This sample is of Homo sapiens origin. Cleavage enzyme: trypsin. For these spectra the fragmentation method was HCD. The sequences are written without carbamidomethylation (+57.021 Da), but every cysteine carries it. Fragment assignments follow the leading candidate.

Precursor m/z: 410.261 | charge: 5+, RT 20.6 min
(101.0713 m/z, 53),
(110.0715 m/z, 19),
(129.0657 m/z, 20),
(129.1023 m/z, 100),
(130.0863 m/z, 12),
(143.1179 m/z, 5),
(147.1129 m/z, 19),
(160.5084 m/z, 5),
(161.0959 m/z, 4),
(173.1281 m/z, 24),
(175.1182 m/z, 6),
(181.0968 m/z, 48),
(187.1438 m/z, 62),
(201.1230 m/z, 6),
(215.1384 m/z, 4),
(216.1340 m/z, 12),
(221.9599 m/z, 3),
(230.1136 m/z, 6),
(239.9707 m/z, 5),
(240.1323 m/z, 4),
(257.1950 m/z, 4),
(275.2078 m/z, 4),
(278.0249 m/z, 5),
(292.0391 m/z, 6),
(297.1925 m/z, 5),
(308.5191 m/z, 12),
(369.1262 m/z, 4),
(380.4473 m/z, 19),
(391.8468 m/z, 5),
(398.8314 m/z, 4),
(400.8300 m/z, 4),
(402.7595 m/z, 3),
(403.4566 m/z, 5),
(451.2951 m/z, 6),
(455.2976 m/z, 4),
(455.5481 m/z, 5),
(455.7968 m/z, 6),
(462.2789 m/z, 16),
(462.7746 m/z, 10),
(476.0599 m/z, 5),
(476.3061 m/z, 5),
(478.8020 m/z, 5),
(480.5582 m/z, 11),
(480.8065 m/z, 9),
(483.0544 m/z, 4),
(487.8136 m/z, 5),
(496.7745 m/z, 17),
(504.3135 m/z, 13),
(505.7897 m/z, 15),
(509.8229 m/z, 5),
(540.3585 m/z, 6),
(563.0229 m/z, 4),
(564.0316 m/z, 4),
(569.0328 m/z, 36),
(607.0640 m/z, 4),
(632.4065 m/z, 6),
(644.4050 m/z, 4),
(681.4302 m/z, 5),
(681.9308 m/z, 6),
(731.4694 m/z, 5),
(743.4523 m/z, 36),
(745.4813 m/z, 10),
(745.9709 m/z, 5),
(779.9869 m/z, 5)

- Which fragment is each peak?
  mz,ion
147.1129,y1 +K
275.2078,y2 +K
504.3135,y4 +TQ
632.4065,y5 +K
451.2951,y8^2 +AVV
681.4302,y12^2
745.4813,y13^2 +K
569.0328,y15^3 +SK
129.0657,b2 +GA
230.1136,b3 +T
129.1023,y1-18
130.0863,y1-17
257.1950,y2-18
644.4050,y11-17^2
101.0713,a2
681.9308,y12^2+i

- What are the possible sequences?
  GATISKKGFKKAVVKTQKK
How sure: very high, 99%

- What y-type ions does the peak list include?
  y1, y2, y4, y5, y8, y12, y13 and y15.